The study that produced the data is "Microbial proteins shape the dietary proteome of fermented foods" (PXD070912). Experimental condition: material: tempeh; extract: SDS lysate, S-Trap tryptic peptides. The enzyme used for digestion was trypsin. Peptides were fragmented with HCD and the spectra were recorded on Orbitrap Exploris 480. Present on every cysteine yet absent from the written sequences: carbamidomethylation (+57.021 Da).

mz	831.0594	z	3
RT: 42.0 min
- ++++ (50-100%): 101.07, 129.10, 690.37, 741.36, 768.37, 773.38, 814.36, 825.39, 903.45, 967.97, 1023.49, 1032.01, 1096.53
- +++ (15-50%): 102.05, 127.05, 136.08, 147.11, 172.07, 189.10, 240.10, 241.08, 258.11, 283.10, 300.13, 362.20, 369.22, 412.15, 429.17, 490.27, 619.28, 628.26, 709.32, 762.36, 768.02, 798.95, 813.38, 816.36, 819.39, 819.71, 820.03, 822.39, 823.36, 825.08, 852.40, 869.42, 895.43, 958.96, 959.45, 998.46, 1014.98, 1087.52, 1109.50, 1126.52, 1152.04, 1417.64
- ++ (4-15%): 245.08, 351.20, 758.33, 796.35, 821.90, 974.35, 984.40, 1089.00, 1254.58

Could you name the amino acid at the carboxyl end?
K, that is, lysine.

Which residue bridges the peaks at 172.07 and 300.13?
Difference 128.06, in line with glutamine (Q) (residue mass 128.06).

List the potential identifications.
GNQEQEFLKYQQEQGGHQSQK - very strong

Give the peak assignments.
101.07 Imm-Q; 102.05 Imm-E; 129.10 y(1)-H2O; 136.08 Imm-Y; 147.11 y(1); 172.07 b(2); 240.10 int QE-H2O; 258.11 int QE; 283.10 b(3)-NH3; 300.13 b(3); 362.20 y(3); 412.15 b(4)-NH3; 429.17 b(4); 490.27 y(4); 619.28 y(11)-NH3++; 709.32 y(12)++; 741.36 y(7); 773.38 y(13)++; 825.39 precursor-NH3+++; 852.40 y(8)-NH3; 869.42 y(8); 895.43 b(15)-H2O++; 903.45 y(15)++; 958.96 y(16)-H2O++; 959.45 y(16)-NH3++; 967.97 y(16)++; 998.46 y(9); 1023.49 y(17)-NH3++; 1032.01 y(17)++; 1087.52 y(18)-H2O++; 1096.53 y(18)++; 1109.50 y(10)-NH3; 1126.52 y(10); 1152.04 y(19)-NH3++; 1254.58 y(11); 1417.64 y(12)

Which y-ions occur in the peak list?
y1, y3, y4, y7, y8, y9, y10, y11, y12, y13, y15, y16, y17 and y18.

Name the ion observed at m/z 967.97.
The peak at m/z 967.97 is assigned to y(16)++, which represents the last 16 residues (EFLKYQQEQGGHQSQK), charge 2+.

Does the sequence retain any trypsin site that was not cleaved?
Uncut after K9; total 1.